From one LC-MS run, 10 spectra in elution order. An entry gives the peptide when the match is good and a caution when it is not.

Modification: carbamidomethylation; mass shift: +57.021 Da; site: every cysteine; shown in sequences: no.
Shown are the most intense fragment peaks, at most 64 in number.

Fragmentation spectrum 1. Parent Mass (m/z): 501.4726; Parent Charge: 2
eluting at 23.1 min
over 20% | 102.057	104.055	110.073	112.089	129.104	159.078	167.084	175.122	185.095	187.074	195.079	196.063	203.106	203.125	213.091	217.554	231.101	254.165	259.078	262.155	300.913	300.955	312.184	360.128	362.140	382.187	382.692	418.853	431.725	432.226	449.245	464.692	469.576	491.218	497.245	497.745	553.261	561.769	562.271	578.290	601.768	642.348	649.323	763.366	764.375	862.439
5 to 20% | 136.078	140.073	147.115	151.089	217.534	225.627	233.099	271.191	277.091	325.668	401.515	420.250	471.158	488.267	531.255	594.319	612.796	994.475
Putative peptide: no reliable match
Precursor neutral mass: 1000.931 Da

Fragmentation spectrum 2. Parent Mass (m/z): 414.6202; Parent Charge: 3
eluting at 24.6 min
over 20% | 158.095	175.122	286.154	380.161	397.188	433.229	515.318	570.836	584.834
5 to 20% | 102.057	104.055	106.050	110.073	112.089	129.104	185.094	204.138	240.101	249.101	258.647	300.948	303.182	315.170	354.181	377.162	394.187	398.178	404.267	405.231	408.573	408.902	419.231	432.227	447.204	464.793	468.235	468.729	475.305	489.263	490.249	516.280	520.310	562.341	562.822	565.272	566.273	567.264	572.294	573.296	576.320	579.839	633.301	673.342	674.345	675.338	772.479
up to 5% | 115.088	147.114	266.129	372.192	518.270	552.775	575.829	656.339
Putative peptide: no confident match
Precursor neutral mass: 1240.839 Da

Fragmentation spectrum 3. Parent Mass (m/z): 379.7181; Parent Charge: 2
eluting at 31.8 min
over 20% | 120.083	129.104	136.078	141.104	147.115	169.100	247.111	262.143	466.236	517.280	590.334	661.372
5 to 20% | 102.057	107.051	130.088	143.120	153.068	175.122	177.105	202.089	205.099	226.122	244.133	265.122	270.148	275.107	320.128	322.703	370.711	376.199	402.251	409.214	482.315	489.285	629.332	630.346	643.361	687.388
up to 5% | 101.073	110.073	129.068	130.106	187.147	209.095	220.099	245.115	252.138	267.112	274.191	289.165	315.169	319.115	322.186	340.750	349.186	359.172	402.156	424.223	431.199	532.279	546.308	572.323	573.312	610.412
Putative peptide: AGIENVR
Match confidence: medium, 70%
Precursor neutral mass: 757.422 Da
Fragment ions: 101.07 a2; 102.06 E immonium; 129.07 b2; 175.12 y1; 274.19 y2; 370.71 parent-H2O++; 517.28 y4; 687.39 y6

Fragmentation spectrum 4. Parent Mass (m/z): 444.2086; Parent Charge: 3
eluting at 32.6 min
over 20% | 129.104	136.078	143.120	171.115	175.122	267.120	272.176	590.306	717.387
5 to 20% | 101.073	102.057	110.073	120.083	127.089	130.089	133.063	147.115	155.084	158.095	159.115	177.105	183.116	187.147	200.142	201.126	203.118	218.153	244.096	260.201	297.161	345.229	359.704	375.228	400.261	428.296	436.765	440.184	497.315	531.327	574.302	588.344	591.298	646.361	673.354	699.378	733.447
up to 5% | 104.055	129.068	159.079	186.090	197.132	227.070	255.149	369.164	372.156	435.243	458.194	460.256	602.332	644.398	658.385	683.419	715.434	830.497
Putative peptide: unknown
Precursor neutral mass: 1329.604 Da

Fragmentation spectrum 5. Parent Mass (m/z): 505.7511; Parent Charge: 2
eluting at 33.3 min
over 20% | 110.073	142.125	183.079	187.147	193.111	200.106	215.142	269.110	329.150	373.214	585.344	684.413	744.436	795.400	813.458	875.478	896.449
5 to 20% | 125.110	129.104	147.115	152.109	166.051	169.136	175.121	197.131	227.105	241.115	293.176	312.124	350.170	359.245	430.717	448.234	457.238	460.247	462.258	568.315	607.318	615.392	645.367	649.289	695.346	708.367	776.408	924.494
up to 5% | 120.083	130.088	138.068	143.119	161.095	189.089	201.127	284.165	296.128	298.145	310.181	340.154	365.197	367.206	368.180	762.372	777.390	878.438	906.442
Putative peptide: no confident match
Precursor neutral mass: 1009.488 Da

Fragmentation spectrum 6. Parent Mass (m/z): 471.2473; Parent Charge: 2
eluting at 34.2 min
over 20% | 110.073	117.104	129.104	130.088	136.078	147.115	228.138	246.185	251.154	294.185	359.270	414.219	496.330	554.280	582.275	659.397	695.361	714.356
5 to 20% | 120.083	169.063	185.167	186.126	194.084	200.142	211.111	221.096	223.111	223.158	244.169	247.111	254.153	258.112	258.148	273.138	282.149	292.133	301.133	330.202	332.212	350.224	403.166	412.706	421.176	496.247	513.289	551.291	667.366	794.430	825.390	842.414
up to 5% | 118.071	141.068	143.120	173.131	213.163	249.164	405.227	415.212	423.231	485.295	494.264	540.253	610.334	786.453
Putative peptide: VQYGAEFK
Match confidence: high, 99%
Modified residues: none
Formula: C44H64N10O13
Precursor neutral mass: 940.480 Da
Fragment ions: 120.08 F immonium; 129.10 y1-H2O; 130.09 y1-NH3; 136.08 Y immonium; 147.12 y1; 200.14 a2; 211.11 b2-NH3; 228.14 b2; 258.11 GAE internal; 292.13 YGA internal; 294.19 y2; 412.71 y7-H2O++; 421.18 YGAE internal; 423.23 y3; 494.26 y4; 551.29 y5; 714.36 y6; 825.39 y7-NH3; 842.41 y7

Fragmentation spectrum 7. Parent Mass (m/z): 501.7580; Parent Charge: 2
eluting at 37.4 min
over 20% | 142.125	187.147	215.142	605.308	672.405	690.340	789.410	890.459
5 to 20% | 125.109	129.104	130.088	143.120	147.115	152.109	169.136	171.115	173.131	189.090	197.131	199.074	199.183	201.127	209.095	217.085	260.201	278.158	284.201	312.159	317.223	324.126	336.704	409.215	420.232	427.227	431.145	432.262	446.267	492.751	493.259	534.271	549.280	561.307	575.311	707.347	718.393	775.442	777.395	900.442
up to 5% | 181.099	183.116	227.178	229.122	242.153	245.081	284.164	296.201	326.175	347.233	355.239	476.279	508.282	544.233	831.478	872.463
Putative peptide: QPDLEAAMK
Match confidence: fairly high, 90%
Modified residues: none
Formula: C42H71N11O15S
Precursor neutral mass: 1001.501 Da
Fragment ions: 129.10 y1-H2O; 130.09 y1-NH3; 147.12 y1; 209.10 b2-NH3; 278.16 y2; 324.13 b3-NH3; 420.23 y4; 492.75 parent-H2O++; 549.28 y5; 707.35 b7-H2O; 777.40 y7
Likely co-fragmented peptide: DTIPVETVK, 2+, precursor 501.29. Ions: 217.09 b2; 347.23 y3; 427.23 b4; 476.28 y4; 672.41 y6

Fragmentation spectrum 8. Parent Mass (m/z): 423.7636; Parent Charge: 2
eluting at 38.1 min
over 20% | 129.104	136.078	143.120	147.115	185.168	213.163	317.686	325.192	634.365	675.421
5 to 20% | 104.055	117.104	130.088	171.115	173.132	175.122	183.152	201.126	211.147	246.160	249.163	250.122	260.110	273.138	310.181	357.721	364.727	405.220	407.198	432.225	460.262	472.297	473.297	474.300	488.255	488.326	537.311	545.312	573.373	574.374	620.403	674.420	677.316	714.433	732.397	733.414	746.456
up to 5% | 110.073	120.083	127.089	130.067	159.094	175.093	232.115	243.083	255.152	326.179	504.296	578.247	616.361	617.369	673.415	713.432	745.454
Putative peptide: IVPLNYK
Match confidence: medium, 80%
Precursor neutral mass: 845.513 Da
Fragment ions: 129.10 y1-H2O; 130.09 y1-NH3; 136.08 Y immonium; 147.12 y1; 183.15 PL-CO internal; 185.17 a2; 211.15 PL internal; 213.16 b2; 310.18 y2; 317.69 y5++; 325.19 PLN internal; 407.20 y3-NH3; 488.26 PLNY internal; 537.31 y4; 634.37 y5

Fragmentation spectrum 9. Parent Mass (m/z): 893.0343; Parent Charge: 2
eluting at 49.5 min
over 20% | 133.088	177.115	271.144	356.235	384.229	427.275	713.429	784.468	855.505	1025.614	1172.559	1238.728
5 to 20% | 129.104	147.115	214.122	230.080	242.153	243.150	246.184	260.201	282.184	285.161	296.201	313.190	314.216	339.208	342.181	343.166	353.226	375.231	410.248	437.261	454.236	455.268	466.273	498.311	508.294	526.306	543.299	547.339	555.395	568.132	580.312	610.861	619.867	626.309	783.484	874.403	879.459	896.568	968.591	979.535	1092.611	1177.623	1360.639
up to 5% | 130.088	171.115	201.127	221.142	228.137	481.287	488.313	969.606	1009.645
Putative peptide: unidentified
Precursor neutral mass: 1784.054 Da

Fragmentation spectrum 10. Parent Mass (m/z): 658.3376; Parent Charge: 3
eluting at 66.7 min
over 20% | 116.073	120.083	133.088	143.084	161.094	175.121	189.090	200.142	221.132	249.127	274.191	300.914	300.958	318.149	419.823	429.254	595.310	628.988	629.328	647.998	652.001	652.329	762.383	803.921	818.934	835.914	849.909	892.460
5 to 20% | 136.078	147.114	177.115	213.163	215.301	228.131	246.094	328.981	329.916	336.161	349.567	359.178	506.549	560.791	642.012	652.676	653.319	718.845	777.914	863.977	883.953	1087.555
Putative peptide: no peptide assigned
Precursor neutral mass: 1971.991 Da

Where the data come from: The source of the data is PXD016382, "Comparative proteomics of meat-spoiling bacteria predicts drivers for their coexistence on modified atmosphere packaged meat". Digest: trypsin. How were the spectra acquired? On Q Exactive HF-X, using HCD.